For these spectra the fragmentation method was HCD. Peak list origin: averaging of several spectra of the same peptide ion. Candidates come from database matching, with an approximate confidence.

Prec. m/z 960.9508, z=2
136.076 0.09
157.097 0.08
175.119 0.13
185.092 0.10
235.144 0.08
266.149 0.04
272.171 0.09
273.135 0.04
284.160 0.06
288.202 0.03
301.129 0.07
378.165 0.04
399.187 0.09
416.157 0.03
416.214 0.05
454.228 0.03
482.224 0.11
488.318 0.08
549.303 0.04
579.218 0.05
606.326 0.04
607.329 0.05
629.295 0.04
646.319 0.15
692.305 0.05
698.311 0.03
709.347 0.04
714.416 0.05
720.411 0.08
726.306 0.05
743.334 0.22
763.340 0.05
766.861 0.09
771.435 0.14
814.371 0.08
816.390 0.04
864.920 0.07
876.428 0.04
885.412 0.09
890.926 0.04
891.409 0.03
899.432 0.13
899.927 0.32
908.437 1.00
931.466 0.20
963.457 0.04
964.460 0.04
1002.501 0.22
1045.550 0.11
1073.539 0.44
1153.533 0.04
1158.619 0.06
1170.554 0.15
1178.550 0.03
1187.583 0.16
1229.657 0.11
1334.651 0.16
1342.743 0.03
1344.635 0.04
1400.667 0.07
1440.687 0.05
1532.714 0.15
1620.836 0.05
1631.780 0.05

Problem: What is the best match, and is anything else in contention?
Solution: SPVDM(cam)FNAAC(cam)GPESLIR - confident

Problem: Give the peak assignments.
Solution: a2 at 157.10, y1 at 175.12, b2 at 185.09, b3-H2O at 266.15, b3 at 284.16, y2 at 288.20, b4 at 399.19, y4 at 488.32, y6 at 714.42, y7 at 771.44, y16-H2O(2+) at 908.44, y8 at 931.47, y9 at 1002.50, y10 at 1073.54, y11-NH3 at 1170.55, y11 at 1187.58, y12 at 1334.65